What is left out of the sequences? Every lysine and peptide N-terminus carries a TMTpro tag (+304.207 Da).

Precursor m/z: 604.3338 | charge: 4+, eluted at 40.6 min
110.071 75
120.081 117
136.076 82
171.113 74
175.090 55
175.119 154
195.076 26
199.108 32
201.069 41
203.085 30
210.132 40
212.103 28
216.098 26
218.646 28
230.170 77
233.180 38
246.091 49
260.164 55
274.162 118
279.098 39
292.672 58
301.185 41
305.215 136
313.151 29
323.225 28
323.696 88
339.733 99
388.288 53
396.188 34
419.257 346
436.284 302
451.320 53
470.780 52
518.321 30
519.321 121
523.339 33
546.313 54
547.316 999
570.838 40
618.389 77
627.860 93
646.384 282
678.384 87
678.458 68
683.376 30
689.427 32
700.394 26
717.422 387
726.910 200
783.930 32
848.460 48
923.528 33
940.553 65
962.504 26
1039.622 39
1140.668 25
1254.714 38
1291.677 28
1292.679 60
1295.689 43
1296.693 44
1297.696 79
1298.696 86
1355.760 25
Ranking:
* NQVAMNPTNTVFDAKR, 99%
Formula: C92[13C]14H174N26[15N]4O31S
Calculated monoisotopic mass: 2413.3033 Da
Protein match: Heat shock cognate 71 kDa protein (HSPA8, P11142)
Protein positions: 57-72
Organism: Homo sapiens
Neutral mass: 2413.306 Da
Stretches of unproven order: F12-D13, A14-K15
Fragment annotation: 175.12 (y1), 678.46 (y3), 339.73 (y3++), 940.55 (y5), 470.78 (y5++), 1039.62 (y6), 1140.67 (y7), 570.84 (y7++), 1254.71 (y8), 627.86 (y8++), 1355.76 (y9), 678.38 (y9++), 726.91 (y10++), 783.93 (y11++), 419.26 (b1), 547.32 (b2), 646.38 (b3), 717.42 (b4), 848.46 (b5), 962.50 (b6), 923.53 (y5-NH3), 700.39 (b4-NH3), 519.32 (a2), 618.39 (a3), 689.43 (a4), 171.11 (internal-VA), 175.09 (internal-AM-CO), 199.11 (internal-PT), 203.09 (internal-AM), 212.10 (internal-NP), 216.10 (internal-TN), 246.09 (internal-MN), 313.15 (internal-NPT), 120.08 (F immonium), 305.22 (tag ion)

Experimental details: Sample species: Homo sapiens. Proteins were subjected to digestion with trypsin. Setup: Orbitrap Exploris 480, HCD.